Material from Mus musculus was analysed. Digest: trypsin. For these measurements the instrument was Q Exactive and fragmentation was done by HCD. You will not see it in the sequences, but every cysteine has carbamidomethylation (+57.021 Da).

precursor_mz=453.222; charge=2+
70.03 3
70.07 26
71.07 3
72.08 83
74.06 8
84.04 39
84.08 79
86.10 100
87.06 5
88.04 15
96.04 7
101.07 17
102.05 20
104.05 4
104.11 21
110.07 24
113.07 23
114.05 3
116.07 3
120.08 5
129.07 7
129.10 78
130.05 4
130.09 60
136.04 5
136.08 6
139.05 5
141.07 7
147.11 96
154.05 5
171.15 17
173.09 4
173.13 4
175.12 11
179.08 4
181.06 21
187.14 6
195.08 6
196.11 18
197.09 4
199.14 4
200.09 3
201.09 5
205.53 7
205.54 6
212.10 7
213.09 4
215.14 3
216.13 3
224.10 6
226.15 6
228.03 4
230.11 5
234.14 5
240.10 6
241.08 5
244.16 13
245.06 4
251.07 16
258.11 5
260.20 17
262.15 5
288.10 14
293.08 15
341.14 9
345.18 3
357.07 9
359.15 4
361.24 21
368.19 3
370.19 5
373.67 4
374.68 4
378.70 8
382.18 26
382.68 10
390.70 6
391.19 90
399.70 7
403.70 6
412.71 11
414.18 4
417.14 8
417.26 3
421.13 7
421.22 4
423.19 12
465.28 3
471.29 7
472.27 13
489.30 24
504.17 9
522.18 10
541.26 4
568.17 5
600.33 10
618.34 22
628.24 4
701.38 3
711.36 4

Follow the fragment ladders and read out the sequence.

The precursor m/z of 453.222 at charge 2+ translates to a neutral mass of 904.429 Da.

The y ladder begins at 19.018 (water plus a proton) and is read from the C-terminus:
y1 147.11: +128.09 = K
y2 260.20: +113.09 = L/I
y3 361.24: +101.04 = T
y4 489.30: +128.06 = Q
y5 618.34: +129.04 = E
What remains between the final y ion and the whole peptide (MH+)? 287.10 = residues left unassigned

With a proton (1.007) as the starting point, the b ladder from the N-terminus reads:
b1 141.07: +140.06 = N with the terminal +26.02
b2 288.10: +147.03 = M(+15.99)
b3 417.14: +129.04 = E

Peptide: [+26.0157]-NM[+15.9949]EQTIK | calculated mass: 904.432 Da. The steps do not tell L from I, so the letters chosen there are not shown by the ladders.

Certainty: 90%
Peak assignments: y1 +K = 147.11; y2 +I = 260.20; y3 +T = 361.24; y4 +Q = 489.30; y5 +E = 618.34; b1 +[+26.0157]-N = 141.07; b2 +M[+15.9949] = 288.10; b3 +E = 417.14; y1-H2O = 129.10; y1-NH3 = 130.09; y4-H2O = 471.29; y4-NH3 = 472.27; y5-H2O = 600.33; y6-CH4SO = 701.38; y6-NH3++ = 374.68; b2-CH4SO = 224.10; b5-H2O = 628.24; a1 = 113.07; precursor-CH4SO++ = 421.22; internal-EQT-H2O = 341.14; internal-EQT = 359.15; immonium T = 74.06; immonium E-H2O = 84.04; immonium K-NH3 = 84.08; immonium L/I = 86.10; immonium N = 87.06; immonium Q = 101.07; immonium E = 102.05; immonium M = 104.05